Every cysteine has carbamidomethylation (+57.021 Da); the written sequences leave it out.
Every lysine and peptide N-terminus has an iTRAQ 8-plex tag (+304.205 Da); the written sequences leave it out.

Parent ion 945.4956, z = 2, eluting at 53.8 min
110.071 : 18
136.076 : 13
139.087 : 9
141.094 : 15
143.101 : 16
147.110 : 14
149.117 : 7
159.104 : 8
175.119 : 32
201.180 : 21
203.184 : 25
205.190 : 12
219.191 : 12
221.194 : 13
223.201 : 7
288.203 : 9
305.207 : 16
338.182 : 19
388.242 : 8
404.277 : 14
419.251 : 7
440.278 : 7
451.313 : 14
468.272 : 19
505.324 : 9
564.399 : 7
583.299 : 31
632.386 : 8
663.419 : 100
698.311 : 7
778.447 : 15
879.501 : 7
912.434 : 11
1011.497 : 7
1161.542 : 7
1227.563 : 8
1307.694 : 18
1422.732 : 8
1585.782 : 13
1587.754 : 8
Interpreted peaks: 175.119 (y1) | 288.203 (y2) | 663.419 (y5) | 778.447 (y6) | 879.501 (y7) | 1307.694 (y12) | 1422.732 (y13) | 468.272 (b1) | 583.299 (b2) | 912.434 (b6) | 1011.497 (b7) | 1227.563 (b9) | 1585.782 (b12-NH3) | 440.278 (a1) | 136.076 (immonium Y)
Top hit: YDGGSQVTN(deam)YIVLR [99%]
Modified residues: deamidation on N9
Formula: C77[13C]7H132N21[15N]O27
Monoisotopic mass: 1888.9837 Da
Error: -3.8 ppm
Share of listed intensity explained: 50%
Backbone bonds with an ion: 8 of 13
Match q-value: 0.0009

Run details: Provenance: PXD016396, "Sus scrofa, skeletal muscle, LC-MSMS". Sample from Sus scrofa domesticus. Experimental condition: run type: fraction series; strain: Duroc x Landrace x Large White crossbred; material: longissimus dorsi skeletal muscle; multiplexed diets: control (1.31% lysine), lysine deficiency (0.83% lysine), lysine rescue, pooled reference; fraction: 14. Proteins were proteolysed with trypsin. Acquisition: HCD on Orbitrap Fusion.